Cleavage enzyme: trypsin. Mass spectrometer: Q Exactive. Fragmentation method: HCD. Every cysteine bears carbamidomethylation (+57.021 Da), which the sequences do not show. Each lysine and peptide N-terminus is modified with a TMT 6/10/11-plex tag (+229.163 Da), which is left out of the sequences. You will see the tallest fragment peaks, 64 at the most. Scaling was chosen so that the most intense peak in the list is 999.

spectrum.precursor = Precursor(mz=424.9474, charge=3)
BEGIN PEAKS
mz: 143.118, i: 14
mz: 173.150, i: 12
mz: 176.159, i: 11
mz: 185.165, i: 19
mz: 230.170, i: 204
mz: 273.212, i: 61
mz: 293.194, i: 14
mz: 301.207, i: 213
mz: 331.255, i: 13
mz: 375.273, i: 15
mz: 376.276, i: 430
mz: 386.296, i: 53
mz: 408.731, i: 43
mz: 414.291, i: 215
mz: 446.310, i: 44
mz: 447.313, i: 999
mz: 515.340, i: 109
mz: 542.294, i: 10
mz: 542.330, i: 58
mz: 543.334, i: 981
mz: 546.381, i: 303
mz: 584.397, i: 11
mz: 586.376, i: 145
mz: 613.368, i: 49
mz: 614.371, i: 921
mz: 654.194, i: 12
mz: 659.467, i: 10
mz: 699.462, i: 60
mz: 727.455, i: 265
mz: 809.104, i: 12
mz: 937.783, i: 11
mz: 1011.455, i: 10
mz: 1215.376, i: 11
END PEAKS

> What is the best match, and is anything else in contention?
ALEALVAK
Estimated confidence: near certain, 99%
Other contenders: none close

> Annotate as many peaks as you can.
376.276 = y1, 447.313 = y2, 546.381 = y3, 659.467 = y4, 301.207 = b1, 414.291 = b2, 543.334 = b3, 614.371 = b4, 727.455 = b5, 273.212 = a1, 386.296 = a2, 515.340 = a3, 586.376 = a4, 699.462 = a5, 230.170 = tag ion

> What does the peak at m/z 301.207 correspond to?
The m/z 301.207 peak is b1, meaning the first residue (A), charge 1+.

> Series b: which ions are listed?
b1, b2, b3, b4 and b5.